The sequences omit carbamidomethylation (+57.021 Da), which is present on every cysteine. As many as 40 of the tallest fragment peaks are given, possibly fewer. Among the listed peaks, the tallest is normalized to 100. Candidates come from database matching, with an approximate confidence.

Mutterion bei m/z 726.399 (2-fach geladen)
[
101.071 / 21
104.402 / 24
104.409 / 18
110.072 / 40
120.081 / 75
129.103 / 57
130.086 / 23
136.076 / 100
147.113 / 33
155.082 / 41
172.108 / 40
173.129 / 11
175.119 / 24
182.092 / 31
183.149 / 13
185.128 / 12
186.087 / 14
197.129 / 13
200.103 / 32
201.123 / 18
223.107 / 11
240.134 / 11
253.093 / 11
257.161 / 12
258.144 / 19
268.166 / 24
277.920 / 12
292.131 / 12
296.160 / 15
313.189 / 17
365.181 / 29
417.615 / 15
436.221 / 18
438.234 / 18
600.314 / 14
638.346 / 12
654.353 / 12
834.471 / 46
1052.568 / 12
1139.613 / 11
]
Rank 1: QALSAFPVSLYQK
Confidence: firm, 99%
Bonds covered: 7 of 12
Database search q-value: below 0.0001
Source protein: Octaprenyl-diphosphate synthase (ispB, A0ABR4R8G1)
Protein positions: 295-307
Residues whose order the peaks leave open: Q1-A2, A5-F6, P7-V8, S9-L10, Y11-Q12
Annotated peaks: 147.113 (y_1 +K), 438.234 (y_3 +YQ), 638.346 (y_5 +SL), 834.471 (y_7 +PV), 1052.568 (y_9 +AF), 1139.613 (y_10 +S), 200.103 (b_2 +QA), 313.189 (b_3 +L), 129.103 (y_1-H2O), 130.086 (y_1-NH3), 257.161 (y_2-H2O), 258.144 (y_2-NH3), 182.092 (b_2-H2O), 296.160 (b_3-NH3), 600.314 (b_6-H2O), 101.071 (a_1), 172.108 (a_2), 173.129 (LS-CO internal), 185.128 (AL internal), 197.129 (PV internal), 201.123 (LS internal), 292.131 (YQ internal), 120.081 (imm(F)), 136.076 (imm(Y))

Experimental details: The sample material stems from Bordetella bronchiseptica. Recorded for this sample: material: cells; medium: Stainer-Scholte medium. The digesting enzyme was trypsin. Measured on Q Exactive.